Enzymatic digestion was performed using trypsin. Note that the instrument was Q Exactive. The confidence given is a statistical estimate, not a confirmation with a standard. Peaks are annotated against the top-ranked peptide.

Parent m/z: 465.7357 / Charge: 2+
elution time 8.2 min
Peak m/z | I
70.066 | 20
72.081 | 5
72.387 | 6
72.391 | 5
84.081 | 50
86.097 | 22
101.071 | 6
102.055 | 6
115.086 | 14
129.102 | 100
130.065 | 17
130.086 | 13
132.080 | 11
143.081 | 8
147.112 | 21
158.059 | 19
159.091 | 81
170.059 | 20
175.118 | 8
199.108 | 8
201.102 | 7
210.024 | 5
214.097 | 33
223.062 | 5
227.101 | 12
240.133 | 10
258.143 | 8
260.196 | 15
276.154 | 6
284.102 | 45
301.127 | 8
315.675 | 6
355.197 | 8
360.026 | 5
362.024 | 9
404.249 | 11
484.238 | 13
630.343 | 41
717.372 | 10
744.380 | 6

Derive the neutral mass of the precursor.
Evaluating 2 × (m/z − 1.00728) gives 929.457 Da.

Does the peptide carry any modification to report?
The answer is no.

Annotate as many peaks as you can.
ion	m/z
y1 +K	147.112
y2 +E	276.154
y3 +K	404.249
y5 +PE	630.343
y5 2+	315.675
y6 +N	744.380
b2 +WN	301.127
y1-H2O	129.102
y1-NH3	130.086
y2-H2O	258.143
b2-NH3	284.102
int. PEK	355.197
int. PEKE	484.238
imm. P	70.066
imm. K-NH3	84.081
imm. E	102.055
imm. W	159.091

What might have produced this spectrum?
WNPEKEK (prob. 99%)

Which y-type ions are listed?
y1, y2, y3, y5 and y6.